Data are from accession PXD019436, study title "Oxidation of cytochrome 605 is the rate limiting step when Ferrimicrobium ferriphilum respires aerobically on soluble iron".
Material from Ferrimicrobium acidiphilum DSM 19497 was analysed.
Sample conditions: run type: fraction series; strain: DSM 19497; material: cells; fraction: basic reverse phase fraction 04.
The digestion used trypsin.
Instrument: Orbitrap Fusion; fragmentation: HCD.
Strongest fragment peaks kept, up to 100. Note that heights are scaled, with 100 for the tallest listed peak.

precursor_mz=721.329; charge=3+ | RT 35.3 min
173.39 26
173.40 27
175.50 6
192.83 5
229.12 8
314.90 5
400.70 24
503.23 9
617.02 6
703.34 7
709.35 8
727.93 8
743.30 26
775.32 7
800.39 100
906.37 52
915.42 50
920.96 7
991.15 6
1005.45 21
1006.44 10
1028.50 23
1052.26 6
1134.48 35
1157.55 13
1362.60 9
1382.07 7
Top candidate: MPGAADEAYVEIDPDNGEIR
Confidence: high
Other candidates: none
Theoretical neutral mass: 2160.9634 Da
Cleavages seen: 7 of 19
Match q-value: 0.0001
Protein: Transcription termination/antitermination protein NusA (nusA, A0A0D8FWS4)
Labelled peaks:
703.34 y6
800.39 y7
400.70 y7^2+
915.42 y8
1028.50 y9
1157.55 y10
743.30 b8
906.37 b9
1005.45 b10
1134.48 b11
1362.60 b13
229.12 int(VE)